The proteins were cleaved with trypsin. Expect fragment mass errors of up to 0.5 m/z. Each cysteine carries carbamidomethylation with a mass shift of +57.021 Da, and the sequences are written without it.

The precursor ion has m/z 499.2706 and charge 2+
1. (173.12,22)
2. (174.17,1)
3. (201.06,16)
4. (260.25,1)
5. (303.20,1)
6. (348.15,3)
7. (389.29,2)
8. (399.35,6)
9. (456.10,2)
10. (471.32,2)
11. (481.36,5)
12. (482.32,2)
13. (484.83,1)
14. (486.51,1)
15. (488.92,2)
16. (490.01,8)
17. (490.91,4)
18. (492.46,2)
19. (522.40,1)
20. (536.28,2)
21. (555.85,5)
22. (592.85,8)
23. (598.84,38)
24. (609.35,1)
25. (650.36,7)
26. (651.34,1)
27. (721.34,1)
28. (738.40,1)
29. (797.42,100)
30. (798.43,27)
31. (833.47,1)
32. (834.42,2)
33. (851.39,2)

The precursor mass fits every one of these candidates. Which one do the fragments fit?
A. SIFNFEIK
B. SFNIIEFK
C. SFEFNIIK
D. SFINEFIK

It is A, SIFNFEIK.

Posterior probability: 0.99
Labelled peaks:
173.12  a(2)+
201.06  b(2)+
348.15  b(3)+
399.35  y(6)++
490.01  parent-H2O++
650.36  y(5)+
651.34  y(5)+ isotope
797.42  y(6)+
798.43  y(6)+ isotope
851.39  b(7)+